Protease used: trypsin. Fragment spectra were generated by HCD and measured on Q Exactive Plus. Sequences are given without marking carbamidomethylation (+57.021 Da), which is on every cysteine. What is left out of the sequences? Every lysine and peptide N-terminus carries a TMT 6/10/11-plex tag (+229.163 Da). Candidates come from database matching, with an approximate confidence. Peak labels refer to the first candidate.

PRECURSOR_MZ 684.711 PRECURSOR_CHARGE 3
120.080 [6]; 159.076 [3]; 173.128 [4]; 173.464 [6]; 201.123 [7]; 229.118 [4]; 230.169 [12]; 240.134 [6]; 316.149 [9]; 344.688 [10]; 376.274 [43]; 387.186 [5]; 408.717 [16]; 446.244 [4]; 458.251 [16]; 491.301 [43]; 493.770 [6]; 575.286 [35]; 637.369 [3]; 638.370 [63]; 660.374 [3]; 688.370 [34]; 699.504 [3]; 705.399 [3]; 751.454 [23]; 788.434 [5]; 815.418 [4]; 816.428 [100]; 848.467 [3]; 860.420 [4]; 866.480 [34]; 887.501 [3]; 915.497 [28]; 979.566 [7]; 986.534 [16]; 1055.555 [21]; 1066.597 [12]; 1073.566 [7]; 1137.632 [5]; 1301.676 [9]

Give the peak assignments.
376.27: y1, 491.30: y2, 638.37: y3, 751.45: y4, 866.48: y5, 979.57: y6, 1066.60: y7, 1137.63: y8, 446.24: b2, 575.29: b3, 688.37: b4, 816.43: b5, 915.50: b6, 986.53: b7, 1073.57: b8, 1301.68: b10, 848.47: y5-H2O, 1055.56: b8-H2O, 660.37: a4, 788.43: a5, 887.50: a6, 159.08: int AS, 173.13: int SL-CO, 201.12: int SL, 229.12: int LN(deam), 316.15: int SLN(deam), 387.19: int ASLN(deam), 120.08: immonium F, 230.17: intact tag

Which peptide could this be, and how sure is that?
TDELQVASLN(deam)LFDK [99%]

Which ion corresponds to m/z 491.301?
m/z 491.301 is assigned as y2, that is, the last 2 residues (DK), charge 1+.

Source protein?
Iron-sulfur cluster biogenesis chaperone, mitochondrial (CTHT_0033740, G0S5V3, Chaetomium thermophilum), residues 629 to 642.

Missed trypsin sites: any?
No missed cleavages.